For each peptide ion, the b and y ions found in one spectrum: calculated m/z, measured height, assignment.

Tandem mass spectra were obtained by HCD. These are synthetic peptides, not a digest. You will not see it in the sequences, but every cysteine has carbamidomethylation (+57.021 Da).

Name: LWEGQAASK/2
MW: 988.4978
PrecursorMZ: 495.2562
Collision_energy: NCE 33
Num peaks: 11
147.113 8 y1
234.145 16 y2
300.171 27 b2
305.182 18 y3
376.219 19 y4
429.213 3 b3
438.714 2 y8++
504.278 4 y5
561.299 48 y6
690.342 100 y7
876.421 28 y8

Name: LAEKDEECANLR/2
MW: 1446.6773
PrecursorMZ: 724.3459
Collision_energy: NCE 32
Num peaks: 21
175.119 11 y1
185.128 29 b2
288.203 5 y2
314.171 9 b3
402.246 7 y3
442.266 1 b4
473.283 9 y4
557.293 10 b5
567.764 43 y9++
632.285 23 y10++
633.314 27 y5
667.804 25 y11++
686.336 3 b6
762.356 28 y6
815.378 2 b7
891.399 40 y7
1006.426 100 y8
1134.521 22 y9
1160.489 1 b10
1263.563 13 y10
1334.600 4 y11

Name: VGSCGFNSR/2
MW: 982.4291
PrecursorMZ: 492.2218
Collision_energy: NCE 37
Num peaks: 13
157.097 28 b2
175.119 13 y1
244.129 5 b3
262.151 9 y2
370.661 12 y6++
376.194 18 y3
523.262 24 y4
580.284 100 y5
722.293 1 b7
740.314 35 y6
809.325 2 b8
827.346 29 y7
884.368 83 y8

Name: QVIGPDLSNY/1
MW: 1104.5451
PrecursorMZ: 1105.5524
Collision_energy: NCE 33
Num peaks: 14
182.081 4 y1
228.134 100 b2
296.124 27 y2
341.218 42 b3
398.240 17 b4
495.293 3 b5
610.320 25 b6
611.267 2 y5
708.320 95 y6
723.404 15 b7
765.341 72 y7
810.436 5 b8
878.425 43 y8
924.479 8 b9

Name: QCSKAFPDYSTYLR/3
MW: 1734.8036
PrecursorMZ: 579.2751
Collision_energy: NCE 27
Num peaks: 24
175.119 9 y1
276.661 2 y4++
288.203 7 y2
289.096 7 b2
320.177 2 y5++
361.668 4 b6++
401.708 4 y6++
451.266 26 y3
467.708 4 b8++
507.748 74 y8++
549.240 2 b9++
552.314 54 y4
575.261 4 b5
581.282 9 y9++
639.346 100 y5
680.848 4 y11++
722.329 13 b6
724.364 17 y12++
802.409 52 y6
804.380 15 y13++
934.409 4 b8
1014.489 37 y8
1161.557 4 y9
1232.595 2 y10

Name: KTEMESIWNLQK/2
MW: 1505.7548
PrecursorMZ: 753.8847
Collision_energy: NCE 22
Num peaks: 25
147.113 41 y1
230.150 30 b2
275.171 48 y2
359.193 15 b3
388.255 26 y3
490.233 11 b4
502.298 33 y4
560.261 11 b9++
616.803 11 b10++
619.276 48 b5
680.832 22 b11++
688.378 52 y5
689.837 15 y11++
706.308 11 b6
801.462 22 y6
819.392 56 b7
888.494 52 y7
1005.471 37 b8
1017.536 37 y8
1119.514 41 b9
1148.577 41 y9
1232.598 52 b10
1277.620 59 y10
1360.657 41 b11
1378.667 100 y11

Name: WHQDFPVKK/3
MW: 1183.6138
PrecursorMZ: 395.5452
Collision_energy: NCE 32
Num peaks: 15
147.113 42 y1
236.168 56 y4++
275.208 83 y2
284.119 8 b4++
309.702 10 y5++
324.146 85 b2
374.276 36 y3
452.204 17 b3
471.329 100 y4
499.775 11 y8++
567.231 55 b4
618.397 6 y5
714.299 11 b5
733.424 4 y6
861.483 2 y7

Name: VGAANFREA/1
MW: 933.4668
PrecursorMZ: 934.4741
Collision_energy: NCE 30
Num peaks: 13
157.097 6 b2
228.134 22 b3
299.171 18 b4
375.199 27 y3
413.214 24 b5
522.267 32 y4
560.283 24 b6
636.310 16 y5
707.347 9 y6
716.384 100 b7
778.384 7 y7
835.406 7 y8
845.426 56 b8

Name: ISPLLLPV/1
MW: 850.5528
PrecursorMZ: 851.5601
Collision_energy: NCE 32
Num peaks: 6
215.139 60 y2
298.176 60 b3
328.223 16 y3
411.260 84 b4
524.344 100 b5
637.428 29 b6